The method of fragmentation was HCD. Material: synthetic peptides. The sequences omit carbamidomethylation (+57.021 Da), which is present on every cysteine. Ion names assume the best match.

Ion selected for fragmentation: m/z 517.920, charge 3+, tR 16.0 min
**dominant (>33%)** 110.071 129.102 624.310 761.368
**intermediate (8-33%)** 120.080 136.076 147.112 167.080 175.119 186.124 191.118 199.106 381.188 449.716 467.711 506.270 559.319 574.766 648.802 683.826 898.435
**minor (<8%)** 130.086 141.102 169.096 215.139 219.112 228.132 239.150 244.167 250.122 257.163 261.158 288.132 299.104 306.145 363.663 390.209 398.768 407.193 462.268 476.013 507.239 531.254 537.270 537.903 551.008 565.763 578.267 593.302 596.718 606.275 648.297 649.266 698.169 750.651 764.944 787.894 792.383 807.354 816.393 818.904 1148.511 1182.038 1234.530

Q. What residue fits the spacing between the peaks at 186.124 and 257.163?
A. The gap amounts to 71.039; the matching residue is alanine (A) at residue mass 71.037.

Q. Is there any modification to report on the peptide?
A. No.

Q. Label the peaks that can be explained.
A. y1+ +R 175.119 | y3+ +QS 390.209 | y4+ +F 537.270 | y5+ +S 624.310 | y6+ +H 761.368 | y6++ 381.188 | y7+ +H 898.435 | y7++ 449.716 | y8++ +Y 531.254 | y9+ +S 1148.511 | y9++ 574.766 | y10++ +F 648.297 | y11++ +A 683.826 | b2+ +GK 186.124 | b3+ +A 257.163 | y9-H2O++ 565.763 | b2-NH3+ 169.096 | b3-H2O+ 239.150 | b3-H2O++ 120.080 | int AF-CO 191.118 | int AF 219.112 | int AFS-H2O 288.132 | int AFS 306.145 | immonium H 110.071 | immonium Y 136.076 | y10++ isotope 648.802

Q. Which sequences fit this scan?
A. GKAFSYHHSFQSR
P(correct): 0.99

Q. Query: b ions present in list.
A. b2 and b3.

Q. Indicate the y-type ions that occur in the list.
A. y1, y3, y4, y5, y6, y7, y8, y9, y10 and y11.

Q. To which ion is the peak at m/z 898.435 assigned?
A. m/z 898.435 represents y7+, namely the last 7 residues (HHSFQSR), charge 1+.